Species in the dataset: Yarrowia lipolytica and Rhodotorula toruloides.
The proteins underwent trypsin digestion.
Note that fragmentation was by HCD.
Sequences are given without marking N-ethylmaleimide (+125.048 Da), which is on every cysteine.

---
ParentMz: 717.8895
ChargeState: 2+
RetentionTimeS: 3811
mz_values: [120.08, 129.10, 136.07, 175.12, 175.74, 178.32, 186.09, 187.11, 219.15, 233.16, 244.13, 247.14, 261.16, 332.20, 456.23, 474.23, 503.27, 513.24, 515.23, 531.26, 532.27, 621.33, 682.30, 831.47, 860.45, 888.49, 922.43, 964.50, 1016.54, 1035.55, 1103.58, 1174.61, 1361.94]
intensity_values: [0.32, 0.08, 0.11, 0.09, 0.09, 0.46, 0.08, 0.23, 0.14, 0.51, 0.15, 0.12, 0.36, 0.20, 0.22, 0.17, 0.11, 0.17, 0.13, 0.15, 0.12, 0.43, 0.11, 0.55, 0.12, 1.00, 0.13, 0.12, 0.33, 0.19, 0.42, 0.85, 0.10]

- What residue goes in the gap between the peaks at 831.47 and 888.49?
  The interval measures 57.02 and matches glycine (G), residue mass 57.02.

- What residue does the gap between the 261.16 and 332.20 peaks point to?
  They sit 71.04 apart, and that matches alanine (A) (residue mass 71.04).

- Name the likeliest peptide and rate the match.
  FIASQGPLPTTFR, confident, 99%

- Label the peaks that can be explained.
  120.08 [imm. F], 175.12 [y1], 186.09 [int. QG], 233.16 [a2], 261.16 [b2], 332.20 [b3], 621.33 [y5], 831.47 [y7], 888.49 [y8], 1016.54 [y9], 1103.58 [y10], 1174.61 [y11]

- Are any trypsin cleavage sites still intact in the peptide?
  No missed sites.

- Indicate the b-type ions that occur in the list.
  b2 and b3.

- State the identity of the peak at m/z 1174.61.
  That peak, m/z 1174.61, is y11: the last 11 residues (ASQGPLPTTFR), charge 1+.

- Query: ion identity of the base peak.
  The signal at m/z 888.49 corresponds to y8, namely the last 8 residues (GPLPTTFR), charge 1+.